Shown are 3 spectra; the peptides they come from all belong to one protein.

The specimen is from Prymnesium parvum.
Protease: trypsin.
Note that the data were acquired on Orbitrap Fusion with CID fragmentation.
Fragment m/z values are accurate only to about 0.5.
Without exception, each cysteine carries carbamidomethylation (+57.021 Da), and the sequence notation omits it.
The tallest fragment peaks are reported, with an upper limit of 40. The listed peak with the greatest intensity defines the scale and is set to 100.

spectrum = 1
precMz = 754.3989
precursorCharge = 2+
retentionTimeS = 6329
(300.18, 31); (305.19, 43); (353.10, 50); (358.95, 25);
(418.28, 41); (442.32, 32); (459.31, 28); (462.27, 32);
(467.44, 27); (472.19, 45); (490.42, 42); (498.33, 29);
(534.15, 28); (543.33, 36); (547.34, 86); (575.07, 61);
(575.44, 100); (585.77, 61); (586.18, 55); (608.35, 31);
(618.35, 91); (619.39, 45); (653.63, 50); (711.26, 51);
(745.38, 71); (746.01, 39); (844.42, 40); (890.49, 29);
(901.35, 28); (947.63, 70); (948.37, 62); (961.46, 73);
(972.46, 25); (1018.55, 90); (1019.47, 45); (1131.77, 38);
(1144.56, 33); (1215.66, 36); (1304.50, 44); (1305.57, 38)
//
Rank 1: GTFAIADTLAELTGK
Est. probability: 0.99
Identified fragments:
305.19  y3
418.28  y4
462.27  a5
472.19  b5-H2O
490.42  b5
543.33  b6-H2O
547.34  y5
618.35  y6
619.39  y6 13C
745.38  p-H2O^2+
890.49  b9
947.63  y9
961.46  b10
1018.55  y10
1019.47  y10 13C
1131.77  y11

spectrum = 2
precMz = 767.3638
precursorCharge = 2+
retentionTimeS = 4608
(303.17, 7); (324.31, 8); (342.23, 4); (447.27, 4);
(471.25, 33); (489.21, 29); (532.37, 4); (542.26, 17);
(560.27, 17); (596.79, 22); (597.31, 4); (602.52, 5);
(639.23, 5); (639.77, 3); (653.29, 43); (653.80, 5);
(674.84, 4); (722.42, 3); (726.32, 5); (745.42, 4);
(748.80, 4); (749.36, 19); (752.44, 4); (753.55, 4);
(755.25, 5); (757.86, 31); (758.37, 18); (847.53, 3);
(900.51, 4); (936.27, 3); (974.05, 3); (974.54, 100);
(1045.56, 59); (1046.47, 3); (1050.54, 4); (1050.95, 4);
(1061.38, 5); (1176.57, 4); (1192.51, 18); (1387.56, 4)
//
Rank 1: EVIM(ox)APDCIGEGVK
Est. probability: 0.99
Identified fragments:
303.17  y3
324.31  b3-H2O
342.23  b3
471.25  b4-H2O
489.21  y5 or b4
532.37  a5
542.26  b5-H2O
560.27  b5
596.79  y11^2+
602.52  y6
639.23  b6-H2O
653.29  y12^2+
745.42  y7-NH3
757.86  p-H2O^2+
974.54  y9
1045.56  y10
1046.47  y10 13C
1192.51  y11

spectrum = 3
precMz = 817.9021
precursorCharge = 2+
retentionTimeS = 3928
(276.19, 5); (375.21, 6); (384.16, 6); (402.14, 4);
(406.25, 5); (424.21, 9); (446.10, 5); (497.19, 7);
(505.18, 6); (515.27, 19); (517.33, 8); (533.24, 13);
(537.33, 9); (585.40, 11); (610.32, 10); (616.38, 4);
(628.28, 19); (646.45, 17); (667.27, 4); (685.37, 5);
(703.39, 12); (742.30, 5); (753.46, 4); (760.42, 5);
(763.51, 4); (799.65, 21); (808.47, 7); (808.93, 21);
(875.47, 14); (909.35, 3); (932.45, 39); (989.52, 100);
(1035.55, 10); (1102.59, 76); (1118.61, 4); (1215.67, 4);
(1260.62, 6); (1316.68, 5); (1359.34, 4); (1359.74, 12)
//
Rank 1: GCTTIIGGGDSVAAVEK
Est. probability: 0.99
Identified fragments:
276.19  y2
375.21  y3
402.14  b4-H2O
505.18  a5
515.27  b5-H2O
517.33  y5
533.24  b5
616.38  y6
628.28  b6-H2O
646.45  b6
703.39  b7 or y7
742.30  b8-H2O
760.42  b8
808.93  p-H2O^2+
875.47  y9
932.45  y10
989.52  y11
1102.59  y12
1118.61  b12
1215.67  y13
1260.62  b14
1316.68  y14
1359.74  b15

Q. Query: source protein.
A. Phosphoglycerate kinase (AB1Y20_022475, A0AB34JJ34).

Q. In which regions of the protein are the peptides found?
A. EVIMAPDCIGEGVK (174-187), GTFAIADTLAELTGK (418-432), GCTTIIGGGDSVAAVEK (433-449).

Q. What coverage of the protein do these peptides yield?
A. The protein has 484 residues and they cover 46 of them (10%).